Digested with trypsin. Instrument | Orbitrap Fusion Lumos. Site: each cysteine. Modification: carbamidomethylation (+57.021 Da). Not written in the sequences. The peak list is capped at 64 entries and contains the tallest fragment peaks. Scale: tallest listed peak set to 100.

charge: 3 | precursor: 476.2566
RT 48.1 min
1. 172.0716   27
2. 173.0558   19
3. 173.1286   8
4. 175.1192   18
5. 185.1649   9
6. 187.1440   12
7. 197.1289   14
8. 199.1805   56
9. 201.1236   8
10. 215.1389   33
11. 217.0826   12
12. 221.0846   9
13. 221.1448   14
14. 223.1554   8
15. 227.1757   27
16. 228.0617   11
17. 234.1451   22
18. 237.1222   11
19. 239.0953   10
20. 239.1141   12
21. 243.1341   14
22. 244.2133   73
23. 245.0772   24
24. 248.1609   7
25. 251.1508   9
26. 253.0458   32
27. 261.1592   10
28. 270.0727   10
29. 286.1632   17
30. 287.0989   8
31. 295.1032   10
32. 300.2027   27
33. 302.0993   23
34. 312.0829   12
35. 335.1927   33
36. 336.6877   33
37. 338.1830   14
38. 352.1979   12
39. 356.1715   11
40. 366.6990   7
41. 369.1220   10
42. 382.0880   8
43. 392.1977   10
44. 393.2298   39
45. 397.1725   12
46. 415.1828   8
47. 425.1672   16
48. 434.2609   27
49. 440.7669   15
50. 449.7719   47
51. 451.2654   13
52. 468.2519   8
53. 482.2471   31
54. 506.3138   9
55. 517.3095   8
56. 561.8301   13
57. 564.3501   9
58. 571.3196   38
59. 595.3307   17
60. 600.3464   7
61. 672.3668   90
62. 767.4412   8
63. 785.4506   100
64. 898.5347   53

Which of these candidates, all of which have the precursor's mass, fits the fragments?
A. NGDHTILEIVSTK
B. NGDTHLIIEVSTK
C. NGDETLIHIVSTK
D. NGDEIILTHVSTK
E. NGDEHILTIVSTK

D fits best. Matched b and y ions by option: 5 for A, 5 for B, 6 for C, 14 for D and 6 for E.

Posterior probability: 99%
Assignments: 172.07 (b2), 173.06 (int. GD), 187.14 (int. LT-CO), 197.13 (int. LT-H2O), 199.18 (int. II-CO), 215.14 (int. LT), 217.08 (int. DE-CO), 227.18 (int. II), 239.11 (int. TH), 243.13 (int. EI), 245.08 (int. DE), 248.16 (y2), 270.07 (b3-NH3), 286.16 (y5(2+)), 287.10 (b3), 302.10 (int. GDE), 335.19 (y3), 336.69 (y6(2+)), 338.18 (int. THV), 352.20 (int. LTH), 393.23 (y7(2+)), 415.18 (int. GDEI), 434.26 (y4), 440.77 (y8-H2O(2+)), 449.77 (y8(2+)), 451.27 (int. LTHV), 506.31 (y9(2+)), 561.83 (y10-H2O(2+)), 571.32 (y5), 672.37 (y6), 767.44 (y7-H2O), 785.45 (y7), 898.53 (y8)